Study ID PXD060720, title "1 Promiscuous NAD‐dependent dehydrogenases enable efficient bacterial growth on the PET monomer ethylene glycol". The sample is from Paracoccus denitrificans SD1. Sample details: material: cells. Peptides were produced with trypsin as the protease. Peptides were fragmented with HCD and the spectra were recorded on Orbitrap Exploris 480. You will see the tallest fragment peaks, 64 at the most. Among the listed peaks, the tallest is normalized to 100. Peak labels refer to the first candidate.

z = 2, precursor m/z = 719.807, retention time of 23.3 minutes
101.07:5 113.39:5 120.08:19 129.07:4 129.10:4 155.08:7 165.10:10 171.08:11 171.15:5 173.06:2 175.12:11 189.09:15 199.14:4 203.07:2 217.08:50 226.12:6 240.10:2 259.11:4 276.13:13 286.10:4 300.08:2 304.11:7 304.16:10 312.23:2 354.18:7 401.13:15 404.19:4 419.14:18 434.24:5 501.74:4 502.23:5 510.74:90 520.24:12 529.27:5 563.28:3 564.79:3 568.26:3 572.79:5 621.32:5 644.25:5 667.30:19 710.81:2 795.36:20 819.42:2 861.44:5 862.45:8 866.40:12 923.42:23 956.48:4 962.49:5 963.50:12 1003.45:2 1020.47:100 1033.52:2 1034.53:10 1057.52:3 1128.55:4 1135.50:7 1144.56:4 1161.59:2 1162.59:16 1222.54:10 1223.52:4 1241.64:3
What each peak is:
- y9, 1020.47
- y9²⁺, 510.74
- b2, 217.08
- y8, 923.42
- y6, 795.36
- imm. F, 120.08
- y5, 667.30
- b4, 419.14
- b4-H2O, 401.13
- a2, 189.09
- y4, 520.24
- y7, 866.40
- y1, 175.12
- y2, 304.16
- y11, 1222.54
- b3, 304.11
- int. PGAQ, 354.18
- y10, 1135.50
- int. PG, 155.08
- int. PGA, 226.12
- imm. Q, 101.07
- b7, 644.25
- y4-H2O, 502.23
- int. GA, 129.07
- y9-H2O²⁺, 501.74
- b3-H2O, 286.10
- y10²⁺, 568.26
- int. DS, 203.07
- precursor-H2O²⁺, 710.81
- y9-NH3, 1003.45
Best match: TDSDPGAQFSEER, very strong
Modified residues: none
Formula: C58H87N17O26
Monoisotopic mass: 1437.6008 Da
Share of listed intensity explained: 74%
Backbone bonds with an ion: 10 of 12
Organism: Paracoccus denitrificans
Observed mass: 1437.599 Da
Likely interfering peptide: FQQATGQLESTAR (2+, m/z 718.86): b2 276.13, b3 404.19, y4 434.24, y5 563.28, y8 861.44, y9 962.49, y10 1033.52, y11 1161.59